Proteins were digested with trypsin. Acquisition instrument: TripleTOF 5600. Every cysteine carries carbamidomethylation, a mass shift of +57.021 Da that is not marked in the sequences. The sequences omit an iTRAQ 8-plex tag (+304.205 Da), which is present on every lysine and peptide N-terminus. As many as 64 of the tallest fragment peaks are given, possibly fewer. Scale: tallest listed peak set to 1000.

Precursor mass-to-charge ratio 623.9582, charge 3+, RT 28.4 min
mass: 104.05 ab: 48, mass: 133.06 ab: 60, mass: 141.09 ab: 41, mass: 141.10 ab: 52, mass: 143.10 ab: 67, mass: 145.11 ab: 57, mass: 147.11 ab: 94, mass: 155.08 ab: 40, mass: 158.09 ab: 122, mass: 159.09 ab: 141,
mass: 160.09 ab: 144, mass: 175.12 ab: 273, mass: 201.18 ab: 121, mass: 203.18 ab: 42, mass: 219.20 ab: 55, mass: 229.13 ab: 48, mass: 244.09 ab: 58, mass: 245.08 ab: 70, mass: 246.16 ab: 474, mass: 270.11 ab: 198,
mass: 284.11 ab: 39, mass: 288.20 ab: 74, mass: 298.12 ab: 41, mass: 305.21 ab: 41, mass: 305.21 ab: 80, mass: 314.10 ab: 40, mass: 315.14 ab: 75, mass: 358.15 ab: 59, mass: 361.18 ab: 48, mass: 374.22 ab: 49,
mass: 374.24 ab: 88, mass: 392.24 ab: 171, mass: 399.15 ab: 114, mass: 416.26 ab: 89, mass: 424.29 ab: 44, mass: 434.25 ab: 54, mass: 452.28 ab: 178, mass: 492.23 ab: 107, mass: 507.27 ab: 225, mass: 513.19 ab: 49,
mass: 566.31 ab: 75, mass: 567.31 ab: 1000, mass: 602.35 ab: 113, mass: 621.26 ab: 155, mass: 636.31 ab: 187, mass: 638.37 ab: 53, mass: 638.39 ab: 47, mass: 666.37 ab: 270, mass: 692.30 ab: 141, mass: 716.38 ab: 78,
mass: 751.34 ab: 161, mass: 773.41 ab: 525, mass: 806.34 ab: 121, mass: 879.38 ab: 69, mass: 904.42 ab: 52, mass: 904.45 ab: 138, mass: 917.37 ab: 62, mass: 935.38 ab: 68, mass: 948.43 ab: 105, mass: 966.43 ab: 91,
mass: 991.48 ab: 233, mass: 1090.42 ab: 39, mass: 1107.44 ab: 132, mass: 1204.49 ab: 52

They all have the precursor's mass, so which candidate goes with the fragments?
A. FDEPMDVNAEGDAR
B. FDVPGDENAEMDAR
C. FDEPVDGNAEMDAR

Option B: FDVPGDENAEMDAR. Totals of matched b and y ions: 5 for A, 13 for B and 9 for C.

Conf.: very high
Peak identities: 175.12 is y(1), 246.16 is y(2), 361.18 is y(3), 492.23 is y(4), 621.26 is y(5), 692.30 is y(6), 806.34 is y(7), 935.38 is y(8), 1107.44 is y(10), 1204.49 is y(11), 452.28 is b(1), 567.31 is b(2), 666.37 is b(3), 158.09 is y(1)-17, 229.13 is y(2)-17, 917.37 is y(8)-18, 1090.42 is y(10)-17, 424.29 is a(1), 638.39 is a(3), 155.08 is int PG, 244.09 is int EN, 245.08 is int DE, 270.11 is int PGD, 399.15 is int PGDE, 513.19 is int PGDEN, 104.05 is Imm-M, 305.21 is cleaved tag